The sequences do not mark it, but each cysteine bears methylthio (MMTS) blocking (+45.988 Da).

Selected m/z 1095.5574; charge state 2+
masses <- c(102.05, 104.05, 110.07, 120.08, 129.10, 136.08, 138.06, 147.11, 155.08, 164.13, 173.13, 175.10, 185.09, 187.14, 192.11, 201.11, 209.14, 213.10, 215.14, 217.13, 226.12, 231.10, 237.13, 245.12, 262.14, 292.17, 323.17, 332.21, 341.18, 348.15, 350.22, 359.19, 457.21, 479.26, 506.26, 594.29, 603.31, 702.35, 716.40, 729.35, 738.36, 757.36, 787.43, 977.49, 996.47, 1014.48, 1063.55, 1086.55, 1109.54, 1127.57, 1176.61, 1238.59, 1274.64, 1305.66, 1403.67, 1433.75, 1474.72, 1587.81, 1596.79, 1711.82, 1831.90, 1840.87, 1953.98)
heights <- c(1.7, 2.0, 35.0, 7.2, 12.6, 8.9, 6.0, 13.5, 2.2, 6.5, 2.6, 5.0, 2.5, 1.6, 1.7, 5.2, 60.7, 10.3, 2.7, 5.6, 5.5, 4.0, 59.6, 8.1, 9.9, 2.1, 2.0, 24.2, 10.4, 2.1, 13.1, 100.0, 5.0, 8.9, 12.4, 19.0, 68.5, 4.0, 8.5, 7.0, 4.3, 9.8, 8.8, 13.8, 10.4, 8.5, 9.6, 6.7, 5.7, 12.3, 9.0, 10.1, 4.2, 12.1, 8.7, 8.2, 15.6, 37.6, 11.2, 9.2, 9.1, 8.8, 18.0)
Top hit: HVLEDYKEIFEALPFPDK, 0.99
Modifications: none | Molecular formula: C104H152N22O30 | Bond coverage: 16 of 17 | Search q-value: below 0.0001 | Source protein: Methyltransferase type 11 domain-containing protein (LOC424014, A0A8V0YKG3) | Species: Gallus gallus | Precursor neutral mass: 2189.100 Da
Fragment annotation: 102.05 -> imm(E); 110.07 -> imm(H); 120.08 -> imm(F); 129.10 -> y1-H2O; 136.08 -> imm(Y); 147.11 -> y1; 209.14 -> a2; 237.13 -> b2; 262.14 -> y2; 292.17 -> int(YK); 332.21 -> b3-H2O; 341.18 -> y3-H2O; 348.15 -> int(FEA); 350.22 -> b3; 359.19 -> y3; 457.21 -> int(PFPD); 479.26 -> b4; 506.26 -> y4; 594.29 -> b5; 603.31 -> y5; 702.35 -> b11++; 716.40 -> y6; 729.35 -> b12-NH3++; 757.36 -> b6; 787.43 -> y7; 977.49 -> y16++; 996.47 -> b8-H2O; 1014.48 -> b8; 1063.55 -> y9; 1086.55 -> prec-H2O++; 1109.54 -> b9-H2O; 1127.57 -> b9; 1176.61 -> y10; 1274.64 -> b10; 1305.66 -> y11; 1403.67 -> b11; 1433.75 -> y12; 1474.72 -> b12; 1587.81 -> b13; 1831.90 -> b15; 1840.87 -> y15; 1953.98 -> y16

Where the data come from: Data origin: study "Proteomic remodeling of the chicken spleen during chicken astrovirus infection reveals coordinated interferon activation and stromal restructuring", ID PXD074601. Organism(s): Gallus gallus. Experimental condition: strain: specific-pathogen-free White Leghorn; material: spleen; time: 4 days post-infection. Enzymatic digestion was performed using trypsin. Data were collected on Q Exactive.